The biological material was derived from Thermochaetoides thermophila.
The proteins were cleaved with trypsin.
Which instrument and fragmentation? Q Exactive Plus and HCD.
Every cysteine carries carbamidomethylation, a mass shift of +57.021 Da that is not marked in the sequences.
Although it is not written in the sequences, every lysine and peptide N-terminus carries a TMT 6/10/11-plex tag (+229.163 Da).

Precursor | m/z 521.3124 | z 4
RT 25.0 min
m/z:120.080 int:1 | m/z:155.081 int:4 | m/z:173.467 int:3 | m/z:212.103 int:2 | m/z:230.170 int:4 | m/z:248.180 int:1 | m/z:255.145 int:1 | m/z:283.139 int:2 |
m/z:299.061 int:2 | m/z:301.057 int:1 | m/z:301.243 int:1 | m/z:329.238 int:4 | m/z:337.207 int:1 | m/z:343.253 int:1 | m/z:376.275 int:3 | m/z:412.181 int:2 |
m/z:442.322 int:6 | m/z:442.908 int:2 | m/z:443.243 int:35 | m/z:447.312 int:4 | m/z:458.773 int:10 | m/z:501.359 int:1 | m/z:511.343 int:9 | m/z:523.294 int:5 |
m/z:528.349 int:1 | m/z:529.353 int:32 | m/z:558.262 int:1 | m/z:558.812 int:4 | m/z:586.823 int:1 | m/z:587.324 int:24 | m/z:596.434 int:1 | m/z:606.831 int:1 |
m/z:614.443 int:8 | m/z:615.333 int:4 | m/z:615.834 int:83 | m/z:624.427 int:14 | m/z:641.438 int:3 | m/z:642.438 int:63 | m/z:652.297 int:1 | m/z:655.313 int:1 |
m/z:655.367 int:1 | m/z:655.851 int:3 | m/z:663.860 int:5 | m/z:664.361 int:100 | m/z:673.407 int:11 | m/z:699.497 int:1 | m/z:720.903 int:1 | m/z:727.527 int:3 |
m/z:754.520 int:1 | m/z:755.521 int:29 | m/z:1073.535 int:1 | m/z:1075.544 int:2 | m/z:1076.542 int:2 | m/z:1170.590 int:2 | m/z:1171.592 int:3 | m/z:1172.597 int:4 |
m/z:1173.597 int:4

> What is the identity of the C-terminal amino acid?
That is lysine (K).

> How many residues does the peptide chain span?
Peptide length = 16 residues.

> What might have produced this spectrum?
VLSLLPGGAESRPEAK
Assignment confidence: 99%
Other possibilities: none in contention

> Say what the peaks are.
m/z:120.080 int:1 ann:n/a | m/z:155.081 int:4 ann:internal PG | m/z:173.467 int:3 ann:n/a | m/z:212.103 int:2 ann:internal PGG | m/z:230.170 int:4 ann:whole tag | m/z:248.180 int:1 ann:n/a | m/z:255.145 int:1 ann:n/a | m/z:283.139 int:2 ann:internal PGGA |
m/z:299.061 int:2 ann:n/a | m/z:301.057 int:1 ann:n/a | m/z:301.243 int:1 ann:a1 | m/z:329.238 int:4 ann:b1 | m/z:337.207 int:1 ann:y4++ | m/z:343.253 int:1 ann:n/a | m/z:376.275 int:3 ann:y1 | m/z:412.181 int:2 ann:internal PGGAE |
m/z:442.322 int:6 ann:b2 | m/z:442.908 int:2 ann:n/a | m/z:443.243 int:35 ann:y11+++ | m/z:447.312 int:4 ann:y2 | m/z:458.773 int:10 ann:y6++ | m/z:501.359 int:1 ann:a3 | m/z:511.343 int:9 ann:b3-H2O | m/z:523.294 int:5 ann:y7++ |
m/z:528.349 int:1 ann:n/a | m/z:529.353 int:32 ann:b3 | m/z:558.262 int:1 ann:n/a | m/z:558.812 int:4 ann:y8++ | m/z:586.823 int:1 ann:n/a | m/z:587.324 int:24 ann:y9++ | m/z:596.434 int:1 ann:n/a | m/z:606.831 int:1 ann:y10-H2O++ |
m/z:614.443 int:8 ann:a4 | m/z:615.333 int:4 ann:n/a | m/z:615.834 int:83 ann:y10++ | m/z:624.427 int:14 ann:b4-H2O | m/z:641.438 int:3 ann:n/a | m/z:642.438 int:63 ann:b4 | m/z:652.297 int:1 ann:n/a | m/z:655.313 int:1 ann:n/a |
m/z:655.367 int:1 ann:n/a | m/z:655.851 int:3 ann:y11-NH3++ | m/z:663.860 int:5 ann:n/a | m/z:664.361 int:100 ann:y11++ | m/z:673.407 int:11 ann:y4 | m/z:699.497 int:1 ann:n/a | m/z:720.903 int:1 ann:y12++ | m/z:727.527 int:3 ann:a5 |
m/z:754.520 int:1 ann:n/a | m/z:755.521 int:29 ann:b5 | m/z:1073.535 int:1 ann:n/a | m/z:1075.544 int:2 ann:n/a | m/z:1076.542 int:2 ann:n/a | m/z:1170.590 int:2 ann:n/a | m/z:1171.592 int:3 ann:n/a | m/z:1172.597 int:4 ann:n/a |
m/z:1173.597 int:4 ann:n/a

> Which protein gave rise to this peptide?
Uncharacterized protein (CTHT_0057340, G0SCI4, Chaetomium thermophilum), residues 396 to 411.